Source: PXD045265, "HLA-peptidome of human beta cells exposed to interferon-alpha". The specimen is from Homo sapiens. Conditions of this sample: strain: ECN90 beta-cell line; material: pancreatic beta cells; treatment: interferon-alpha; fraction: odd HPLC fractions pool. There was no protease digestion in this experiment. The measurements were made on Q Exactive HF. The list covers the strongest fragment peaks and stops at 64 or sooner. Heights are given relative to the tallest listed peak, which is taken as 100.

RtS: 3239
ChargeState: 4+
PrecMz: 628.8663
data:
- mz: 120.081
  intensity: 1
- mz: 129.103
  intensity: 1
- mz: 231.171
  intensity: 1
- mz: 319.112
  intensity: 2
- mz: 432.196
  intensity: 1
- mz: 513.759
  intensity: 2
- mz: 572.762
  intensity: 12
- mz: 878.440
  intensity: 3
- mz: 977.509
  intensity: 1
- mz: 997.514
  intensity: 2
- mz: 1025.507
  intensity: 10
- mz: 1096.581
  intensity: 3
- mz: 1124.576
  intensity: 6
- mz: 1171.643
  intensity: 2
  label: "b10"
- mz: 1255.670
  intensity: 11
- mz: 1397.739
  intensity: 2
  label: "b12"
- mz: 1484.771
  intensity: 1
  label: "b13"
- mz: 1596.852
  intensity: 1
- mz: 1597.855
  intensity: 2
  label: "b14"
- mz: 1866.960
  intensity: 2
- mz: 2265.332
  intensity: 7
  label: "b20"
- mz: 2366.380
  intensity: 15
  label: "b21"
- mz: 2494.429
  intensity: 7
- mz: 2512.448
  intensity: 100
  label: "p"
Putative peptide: RLPRPPPPEMPESLKKKLGLTQ [fairly confident]
Modifications: none
Molecular formula: C113H194N32O30S
Precursor mass error: +0.1 ppm
Matched intensity: 66%
Cleavages seen: 6 of 21
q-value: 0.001
Source protein: Solute carrier family 25 member 3 (SLC25A3, Q00325)
Position in protein: 341-362
Species: Homo sapiens
Residues the ladder does not order: R1-M10, P11-E12, K15-L20